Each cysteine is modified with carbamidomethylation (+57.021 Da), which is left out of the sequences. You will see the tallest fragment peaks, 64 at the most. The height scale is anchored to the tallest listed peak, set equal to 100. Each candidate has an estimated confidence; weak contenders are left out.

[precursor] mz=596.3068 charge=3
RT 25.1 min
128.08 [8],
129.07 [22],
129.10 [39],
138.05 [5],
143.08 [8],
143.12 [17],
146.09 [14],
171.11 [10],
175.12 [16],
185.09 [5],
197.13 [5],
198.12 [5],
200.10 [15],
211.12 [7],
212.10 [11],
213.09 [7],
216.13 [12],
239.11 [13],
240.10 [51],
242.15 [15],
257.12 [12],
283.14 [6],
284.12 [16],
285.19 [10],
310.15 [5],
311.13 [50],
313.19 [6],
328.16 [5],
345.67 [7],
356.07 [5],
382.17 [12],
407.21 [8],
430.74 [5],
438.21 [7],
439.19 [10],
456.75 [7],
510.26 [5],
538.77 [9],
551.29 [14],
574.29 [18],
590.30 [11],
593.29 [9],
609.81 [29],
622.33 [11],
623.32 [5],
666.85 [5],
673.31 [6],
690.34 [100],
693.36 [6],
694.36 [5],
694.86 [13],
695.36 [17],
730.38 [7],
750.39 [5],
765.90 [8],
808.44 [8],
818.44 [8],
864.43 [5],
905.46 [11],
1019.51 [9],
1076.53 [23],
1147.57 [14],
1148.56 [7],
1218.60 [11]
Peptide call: QQAAGIAAGNSKPWMTR (confidence 99%)
Chemical formula: C76H123N25O23S
Theoretical neutral mass: 1785.8944 Da
Mass error: +2.3 ppm
Matched intensity: 79%
Bonds covered: 13 of 16
Neutral mass: 1785.899 Da
Order not fixed by the main ion series: G5-I6, M15-T16
Explained peaks: 175.12 -> y1+, 407.21 -> y3+, 593.29 -> y4+, 690.34 -> y5+, 345.67 -> y5++, 818.44 -> y6+, 905.46 -> y7+, 1019.51 -> y8+, 510.26 -> y8++, 1076.53 -> y9+, 538.77 -> y9++, 1147.57 -> y10+, 574.29 -> y10++, 1218.60 -> y11+, 609.81 -> y11++, 694.86 -> y13++, 730.38 -> y14++, 765.90 -> y15++, 257.12 -> b2+, 328.16 -> b3+, 673.31 -> y5-NH3+, 239.11 -> b2-H2O+, 240.10 -> b2-NH3+, 310.15 -> b3-H2O+, 311.13 -> b3-NH3+, 382.17 -> b4-NH3+, 438.21 -> b5-H2O+, 439.19 -> b5-NH3+, 551.29 -> b6-H2O+, 622.33 -> b7-H2O+, 693.36 -> b8-H2O+, 694.36 -> b8-NH3+, 750.39 -> b9-H2O+, 864.43 -> b10-H2O+, 590.30 -> precursor-H2O+++, 129.07 -> internal AG, 143.08 -> internal AA, 143.12 -> internal GI-CO, 171.11 -> internal GI, 198.12 -> internal SK-H2O, 200.10 -> internal QA, 216.13 -> internal SK, 242.15 -> internal AGI, 313.19 -> internal SKP, 695.36 -> y13++ 13C

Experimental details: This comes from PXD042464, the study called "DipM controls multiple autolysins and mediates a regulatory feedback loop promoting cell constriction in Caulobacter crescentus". Organism: Caulobacter vibrioides. Sample conditions: strain: NA1000 derivative; material: cells; extract: anti-FLAG co-immunoprecipitation after formaldehyde crosslinking. The protein sample was treated with trypsin for digestion. Fragmentation: HCD; instrument: Q Exactive Plus.